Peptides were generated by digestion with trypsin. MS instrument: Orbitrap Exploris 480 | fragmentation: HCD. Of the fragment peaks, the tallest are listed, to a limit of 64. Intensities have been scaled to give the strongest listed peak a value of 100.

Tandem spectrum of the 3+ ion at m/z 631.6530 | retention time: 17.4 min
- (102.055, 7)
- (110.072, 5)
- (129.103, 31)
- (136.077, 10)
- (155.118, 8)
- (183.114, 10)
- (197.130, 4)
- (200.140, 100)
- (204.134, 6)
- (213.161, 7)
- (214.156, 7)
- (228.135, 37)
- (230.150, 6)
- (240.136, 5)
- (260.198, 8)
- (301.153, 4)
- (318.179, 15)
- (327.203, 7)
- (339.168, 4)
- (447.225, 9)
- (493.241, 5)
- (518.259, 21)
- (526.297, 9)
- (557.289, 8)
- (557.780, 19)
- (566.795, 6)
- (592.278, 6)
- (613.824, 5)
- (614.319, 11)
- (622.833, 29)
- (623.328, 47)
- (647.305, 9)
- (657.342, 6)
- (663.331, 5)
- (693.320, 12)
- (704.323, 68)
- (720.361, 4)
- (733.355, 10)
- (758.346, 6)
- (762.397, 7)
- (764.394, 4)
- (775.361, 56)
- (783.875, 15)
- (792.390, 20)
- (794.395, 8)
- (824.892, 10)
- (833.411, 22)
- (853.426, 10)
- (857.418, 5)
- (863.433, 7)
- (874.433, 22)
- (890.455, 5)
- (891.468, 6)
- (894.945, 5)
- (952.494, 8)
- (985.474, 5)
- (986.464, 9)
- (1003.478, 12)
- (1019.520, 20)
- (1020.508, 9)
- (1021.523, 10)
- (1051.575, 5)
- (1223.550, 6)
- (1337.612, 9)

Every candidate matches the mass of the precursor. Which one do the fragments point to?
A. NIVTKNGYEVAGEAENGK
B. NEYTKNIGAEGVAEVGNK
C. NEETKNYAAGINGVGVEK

(A)

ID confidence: firm
Annotation:
* 102.055 = Imm-E
* 129.103 = y1-18
* 136.077 = Imm-Y
* 200.140 = a2
* 204.134 = y2
* 213.161 = int(IV)
* 228.135 = b2
* 230.150 = int(TK)
* 301.153 = y3-17
* 318.179 = y3
* 327.203 = b3
* 447.225 = y4
* 493.241 = y10-18^2
* 518.259 = y5
* 647.305 = y6
* 704.323 = y7
* 733.355 = y14^2
* 758.346 = y8-17
* 775.361 = y8
* 783.875 = y15^2
* 824.892 = y16-17^2
* 833.411 = y16^2
* 874.433 = y9
* 985.474 = y10-18
* 1003.478 = y10
* 1019.520 = b9
* 1223.550 = y12
* 1337.612 = y13